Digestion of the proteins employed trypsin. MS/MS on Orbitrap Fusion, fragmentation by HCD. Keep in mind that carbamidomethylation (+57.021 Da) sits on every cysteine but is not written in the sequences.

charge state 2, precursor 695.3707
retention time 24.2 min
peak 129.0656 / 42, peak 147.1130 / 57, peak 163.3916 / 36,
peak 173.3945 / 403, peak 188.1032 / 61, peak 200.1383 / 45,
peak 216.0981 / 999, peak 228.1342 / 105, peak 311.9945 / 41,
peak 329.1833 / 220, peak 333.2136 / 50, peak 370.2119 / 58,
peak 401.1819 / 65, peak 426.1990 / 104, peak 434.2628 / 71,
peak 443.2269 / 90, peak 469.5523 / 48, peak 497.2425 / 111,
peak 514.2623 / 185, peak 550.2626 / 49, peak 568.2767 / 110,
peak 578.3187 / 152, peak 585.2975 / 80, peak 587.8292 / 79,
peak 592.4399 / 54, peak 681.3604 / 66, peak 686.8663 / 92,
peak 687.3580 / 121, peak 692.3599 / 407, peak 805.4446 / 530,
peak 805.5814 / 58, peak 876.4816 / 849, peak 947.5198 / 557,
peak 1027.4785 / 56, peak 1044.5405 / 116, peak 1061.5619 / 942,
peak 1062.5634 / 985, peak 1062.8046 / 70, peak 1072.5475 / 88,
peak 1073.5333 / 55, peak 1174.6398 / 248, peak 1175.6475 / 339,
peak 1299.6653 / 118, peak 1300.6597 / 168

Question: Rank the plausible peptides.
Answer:
1. TNINAALNGSTSVK: secure

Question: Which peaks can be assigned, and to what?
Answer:
ion	m/z
y1	147.1130
y3	333.2136
y4	434.2628
y6	578.3187
y7	692.3599
y8	805.4446
y9	876.4816
y10	947.5198
y11	1061.5619
y12	1174.6398
y12++	587.8292
b2	216.0981
b3	329.1833
b4	443.2269
b5	514.2623
b6	585.2975
y11-NH3	1044.5405
b4-NH3	426.1990
b5-NH3	497.2425
b6-NH3	568.2767
b7-NH3	681.3604
a2	188.1032
parent-NH3++	686.8663
internal-NI-CO	200.1383
internal-NI	228.1342
internal-INAA	370.2119
y11 iso1	1062.5634
y12 iso1	1175.6475

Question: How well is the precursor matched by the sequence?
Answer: The error is +0.6 ppm relative to the theoretical m/z of 695.3703.

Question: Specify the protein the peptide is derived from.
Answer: Putative ABC transporter-binding protein (FEAC_27220, A0A0D8FQH5), residues 414 to 427.

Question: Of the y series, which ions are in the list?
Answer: y1, y3, y4, y6, y7, y8, y9, y10, y11 and y12.